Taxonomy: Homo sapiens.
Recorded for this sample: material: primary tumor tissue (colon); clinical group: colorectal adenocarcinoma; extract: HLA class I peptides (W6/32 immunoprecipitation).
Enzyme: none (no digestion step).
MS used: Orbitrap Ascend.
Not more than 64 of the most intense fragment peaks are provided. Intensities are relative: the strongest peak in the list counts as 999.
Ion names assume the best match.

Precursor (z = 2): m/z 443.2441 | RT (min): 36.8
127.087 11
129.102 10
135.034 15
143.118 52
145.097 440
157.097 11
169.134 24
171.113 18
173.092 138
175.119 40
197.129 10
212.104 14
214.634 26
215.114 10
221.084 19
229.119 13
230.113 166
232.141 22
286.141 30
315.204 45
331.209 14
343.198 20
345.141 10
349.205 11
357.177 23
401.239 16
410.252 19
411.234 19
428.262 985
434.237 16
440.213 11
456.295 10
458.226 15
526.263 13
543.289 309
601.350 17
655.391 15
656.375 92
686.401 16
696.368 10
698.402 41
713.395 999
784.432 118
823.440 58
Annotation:
129.102  int VG-CO
143.118  int GL-CO
145.097  a2
157.097  int VG
169.134  int PV-CO
171.113  int GL
173.092  b2
175.119  y1
197.129  int PV
212.104  b3-H2O
214.634  y4++
215.114  y2-NH3
229.119  int LD
230.113  b3
232.141  y2
286.141  int GLD
315.204  a4
331.209  y3
343.198  b4
357.177  int AGLD
410.252  y4-H2O
411.234  y4-NH3
428.262  y4
434.237  precursor-H2O++
440.213  b5-H2O
458.226  b5
526.263  y5-NH3
543.289  y5
656.375  y6
696.368  y7-NH3
713.395  y7
784.432  y8
Best candidate: TAGLDPVGR 99%
PTMs: none; Elemental formula: C37H64N12O13; Mass error: +2.3 ppm; Intensity explained: 94%; Organism: Homo sapiens; Residues the ladder does not order: none